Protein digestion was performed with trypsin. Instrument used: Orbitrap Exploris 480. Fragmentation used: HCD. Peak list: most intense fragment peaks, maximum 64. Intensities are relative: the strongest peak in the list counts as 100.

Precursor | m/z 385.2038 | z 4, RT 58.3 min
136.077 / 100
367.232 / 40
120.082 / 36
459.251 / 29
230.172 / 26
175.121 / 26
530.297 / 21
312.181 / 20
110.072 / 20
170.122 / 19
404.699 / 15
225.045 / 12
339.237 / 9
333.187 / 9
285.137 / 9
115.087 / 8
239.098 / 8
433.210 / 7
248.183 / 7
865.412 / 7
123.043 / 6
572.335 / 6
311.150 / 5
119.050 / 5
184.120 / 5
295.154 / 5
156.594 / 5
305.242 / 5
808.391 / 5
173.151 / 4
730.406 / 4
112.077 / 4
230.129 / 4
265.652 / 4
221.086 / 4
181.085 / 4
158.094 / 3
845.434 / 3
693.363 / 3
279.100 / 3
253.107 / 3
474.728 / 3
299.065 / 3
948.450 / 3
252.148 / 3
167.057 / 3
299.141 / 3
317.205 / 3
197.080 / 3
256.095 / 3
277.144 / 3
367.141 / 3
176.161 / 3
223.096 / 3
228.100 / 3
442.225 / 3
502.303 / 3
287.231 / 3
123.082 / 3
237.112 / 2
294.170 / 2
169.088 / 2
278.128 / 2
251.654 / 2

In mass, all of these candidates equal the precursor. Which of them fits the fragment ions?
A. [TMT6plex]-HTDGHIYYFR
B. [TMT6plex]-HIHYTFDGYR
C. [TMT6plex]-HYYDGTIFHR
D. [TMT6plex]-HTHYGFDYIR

C.

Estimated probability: 99%
Peak labels: 110.07 H immonium, 120.08 F immonium, 136.08 Y immonium, 156.59 y2^2, 158.09 y1-NH3, 175.12 y1, 184.12 b1^2, 230.13 y3^2, 230.17 intact tag, 265.65 b2^2, 279.10 YD internal, 285.14 FH internal, 294.17 y2-H2O, 295.15 y2-NH3, 312.18 y2, 339.24 a1, 367.23 b1, 404.70 b4^2, 433.21 b5^2, 442.23 y3-NH3, 459.25 y3, 474.73 b6-H2O^2, 502.30 a2, 530.30 b2, 572.34 y4, 693.36 b3, 730.41 y6, 808.39 b4, 845.43 y7, 865.41 b5, 948.45 b6-H2O